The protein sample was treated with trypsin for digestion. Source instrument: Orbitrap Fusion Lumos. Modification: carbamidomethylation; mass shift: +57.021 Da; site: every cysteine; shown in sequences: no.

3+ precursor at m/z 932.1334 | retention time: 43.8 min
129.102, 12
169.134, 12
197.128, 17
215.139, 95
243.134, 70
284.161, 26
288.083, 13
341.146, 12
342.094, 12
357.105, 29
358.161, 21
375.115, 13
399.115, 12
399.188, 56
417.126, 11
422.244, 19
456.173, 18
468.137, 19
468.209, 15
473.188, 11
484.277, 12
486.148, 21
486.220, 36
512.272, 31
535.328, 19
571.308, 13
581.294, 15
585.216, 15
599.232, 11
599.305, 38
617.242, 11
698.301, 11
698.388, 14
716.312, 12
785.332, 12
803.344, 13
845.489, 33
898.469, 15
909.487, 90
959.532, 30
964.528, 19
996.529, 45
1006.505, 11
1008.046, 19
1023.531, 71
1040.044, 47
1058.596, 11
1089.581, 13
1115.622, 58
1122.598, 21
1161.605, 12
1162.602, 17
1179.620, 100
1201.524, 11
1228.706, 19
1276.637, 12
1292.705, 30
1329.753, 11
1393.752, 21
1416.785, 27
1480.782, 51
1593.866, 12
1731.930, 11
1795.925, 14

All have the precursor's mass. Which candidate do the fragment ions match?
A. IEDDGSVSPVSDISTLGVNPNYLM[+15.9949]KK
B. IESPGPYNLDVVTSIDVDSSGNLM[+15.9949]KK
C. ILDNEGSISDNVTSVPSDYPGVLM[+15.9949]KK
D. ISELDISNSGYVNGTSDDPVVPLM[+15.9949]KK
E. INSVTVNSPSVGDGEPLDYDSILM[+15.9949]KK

The answer is IEDDGSVSPVSDISTLGVNPNYLM[+15.9949]KK, option A. Matched b and y ions: 26 for A, 5 for B, 2 for C, 2 for D and 2 for E.

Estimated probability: 99%
Fragment matches: y1-H2O+ 129.102 | internal PV-CO 169.134 | internal PV 197.128 | a2+ 215.139 | b2+ 243.134 | internal VSP 284.161 | internal DDG 288.083 | b3+ 358.161 | internal DDGS 375.115 | internal PVSD 399.188 | internal EDDG 417.126 | y3+ 422.244 | b4+ 473.188 | y8++ 512.272 | y4+ 535.328 | b6-H2O+ 599.232 | internal PVSDIS 599.305 | b6+ 617.242 | b7-H2O+ 698.301 | y5+ 698.388 | b7+ 716.312 | b8-H2O+ 785.332 | b8+ 803.344 | y7-CH4SO+ 845.489 | y16++ 898.469 | y7+ 909.487 | y8-CH4SO+ 959.532 | y18-CH4SO++ 964.528 | y18++ 996.529 | y8-NH3+ 1006.505 | y19-CH4SO++ 1008.046 | y8+ 1023.531 | y19++ 1040.044 | y9-CH4SO+ 1058.596 | y20++ 1089.581 | y10-CH4SO+ 1115.622 | y9+ 1122.598 | y22++ 1161.605 | y10-NH3+ 1162.602 | y10+ 1179.620 | b12+ 1201.524 | y11-CH4SO+ 1228.706 | y24++ 1276.637 | y11+ 1292.705 | y12-CH4SO+ 1329.753 | y12+ 1393.752 | y13-CH4SO+ 1416.785 | y13+ 1480.782 | y14+ 1593.866 | y16-CH4SO+ 1731.930 | y16+ 1795.925